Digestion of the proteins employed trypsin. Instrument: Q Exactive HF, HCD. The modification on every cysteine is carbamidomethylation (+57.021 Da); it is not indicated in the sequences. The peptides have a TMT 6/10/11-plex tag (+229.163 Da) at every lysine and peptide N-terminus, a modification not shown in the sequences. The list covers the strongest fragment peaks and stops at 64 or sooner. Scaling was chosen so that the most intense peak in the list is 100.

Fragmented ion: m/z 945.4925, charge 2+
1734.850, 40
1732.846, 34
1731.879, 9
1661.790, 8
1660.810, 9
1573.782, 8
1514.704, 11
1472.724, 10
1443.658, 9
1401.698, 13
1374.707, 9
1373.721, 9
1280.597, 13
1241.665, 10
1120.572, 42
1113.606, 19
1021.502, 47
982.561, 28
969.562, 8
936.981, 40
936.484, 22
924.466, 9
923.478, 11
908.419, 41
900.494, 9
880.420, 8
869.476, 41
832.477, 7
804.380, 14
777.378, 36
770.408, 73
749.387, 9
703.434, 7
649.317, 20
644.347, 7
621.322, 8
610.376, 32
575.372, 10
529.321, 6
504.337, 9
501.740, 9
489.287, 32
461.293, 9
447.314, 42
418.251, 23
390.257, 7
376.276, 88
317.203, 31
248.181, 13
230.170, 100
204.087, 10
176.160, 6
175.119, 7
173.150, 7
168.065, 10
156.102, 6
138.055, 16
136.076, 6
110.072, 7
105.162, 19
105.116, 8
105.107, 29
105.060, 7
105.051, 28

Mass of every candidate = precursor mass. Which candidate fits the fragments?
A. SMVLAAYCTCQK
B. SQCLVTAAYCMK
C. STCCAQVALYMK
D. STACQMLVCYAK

STACQMLVCYAK, labeled D. b and y ions with a match: 5 for A, 4 for B, 6 for C and 22 for D.

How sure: very high
Explained peaks: {"imm Y": 136.076, "tag ion": 230.170, "b1": 317.203, "y1": 376.276, "a2": 390.257, "b2": 418.251, "y2": 447.314, "a3": 461.293, "b3": 489.287, "y3": 610.376, "a4": 621.322, "b4": 649.317, "a5": 749.387, "y4": 770.408, "b5": 777.378, "y5": 869.476, "a6": 880.420, "b6": 908.419, "parent-H2O 2+": 936.484, "parent-NH3 2+": 936.981, "y6": 982.561, "b7": 1021.502, "y7": 1113.606, "b8": 1120.572, "y8": 1241.665, "b9": 1280.597, "y9": 1401.698, "b10": 1443.658, "y10": 1472.724, "b11": 1514.704, "y11": 1573.782}